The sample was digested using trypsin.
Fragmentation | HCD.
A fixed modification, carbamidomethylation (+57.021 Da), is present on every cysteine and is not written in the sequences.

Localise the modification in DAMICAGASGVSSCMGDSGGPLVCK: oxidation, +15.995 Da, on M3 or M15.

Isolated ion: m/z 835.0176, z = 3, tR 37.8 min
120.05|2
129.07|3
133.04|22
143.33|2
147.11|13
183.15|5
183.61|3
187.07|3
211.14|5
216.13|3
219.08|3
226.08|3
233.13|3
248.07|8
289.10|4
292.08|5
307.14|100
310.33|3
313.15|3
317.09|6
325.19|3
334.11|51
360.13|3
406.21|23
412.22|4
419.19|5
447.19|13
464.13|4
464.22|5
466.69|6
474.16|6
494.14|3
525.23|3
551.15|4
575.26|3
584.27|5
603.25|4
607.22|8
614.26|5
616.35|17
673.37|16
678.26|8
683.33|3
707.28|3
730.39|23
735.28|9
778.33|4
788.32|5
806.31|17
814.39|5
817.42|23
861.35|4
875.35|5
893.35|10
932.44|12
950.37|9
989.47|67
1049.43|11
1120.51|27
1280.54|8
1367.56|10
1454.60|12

The peptide is DAM(ox)ICAGASGVSSCMGDSGGPLVCK, with the modification on M3. M3 accounts for b3+ at 334.11, b8+ at 806.31 and y11+ at 1120.51, which M15 cannot do.

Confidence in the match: confident, 99%
Marked peaks: 147.11 = y1+, 307.14 = y2+, 406.21 = y3+, 616.35 = y5+, 673.37 = y6+, 730.39 = y7+, 817.42 = y8+, 932.44 = y9+, 989.47 = y10+, 1120.51 = y11+, 1280.54 = y12+, 1367.56 = y13+, 1454.60 = y14+, 187.07 = b2+, 334.11 = b3+, 447.19 = b4+, 607.22 = b5+, 678.26 = b6+, 735.28 = b7+, 806.31 = b8+, 893.35 = b9+, 950.37 = b10+, 1049.43 = b11+, 614.26 = b6-CH4SO+, 419.19 = a4+, 707.28 = a7+, 778.33 = a8+, 129.07 = int. AG, 183.15 = int. PL-CO, 211.14 = int. PL, 219.08 = int. AM(ox), 248.07 = int. SC, 289.10 = int. CAG, 292.08 = int. CM, 325.19 = int. GGPL, 360.13 = int. CAGA, 464.13 = int. CMGD, 133.04 = immonium C(cam)